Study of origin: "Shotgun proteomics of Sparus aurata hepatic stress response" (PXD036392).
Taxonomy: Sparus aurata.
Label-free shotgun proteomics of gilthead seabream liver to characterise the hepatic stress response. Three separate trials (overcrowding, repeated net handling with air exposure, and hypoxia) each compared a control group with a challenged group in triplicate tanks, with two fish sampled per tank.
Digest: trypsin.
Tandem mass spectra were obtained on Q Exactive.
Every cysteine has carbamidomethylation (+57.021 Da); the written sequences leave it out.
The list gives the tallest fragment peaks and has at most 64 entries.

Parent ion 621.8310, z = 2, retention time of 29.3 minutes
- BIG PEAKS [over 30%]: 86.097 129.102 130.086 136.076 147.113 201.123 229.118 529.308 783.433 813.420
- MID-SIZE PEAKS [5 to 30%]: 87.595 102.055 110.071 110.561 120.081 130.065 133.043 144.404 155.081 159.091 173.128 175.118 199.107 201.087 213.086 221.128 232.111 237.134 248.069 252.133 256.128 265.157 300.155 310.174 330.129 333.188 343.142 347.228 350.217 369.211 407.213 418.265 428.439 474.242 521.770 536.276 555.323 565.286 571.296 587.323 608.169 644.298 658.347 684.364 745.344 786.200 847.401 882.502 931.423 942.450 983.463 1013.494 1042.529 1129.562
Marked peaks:
147.113 y(1)+ +K
347.228 y(3)+ +SL
418.265 y(4)+ +A
555.323 y(5)+ +H
684.364 y(6)+ +E
783.433 y(7)+ +V
882.502 y(8)+ +V
1042.529 y(9)+ +C
521.770 y(9)++
1129.562 y(10)+ +S
565.286 y(10)++
201.123 b(2)+ +IS
983.463 b(9)+
129.102 y(1)-H2O+
130.086 y(1)-NH3+
343.142 b(3)-H2O+
173.128 a(2)+
86.097 imm L/I
102.055 imm E
110.071 imm H
133.043 imm C(cam)
Potential peptides:
1) ISCVVEHASLK [confident]
Precursor mass error: +2.9 ppm
Bond coverage: 10 of 10
Residues the ladder does not order: none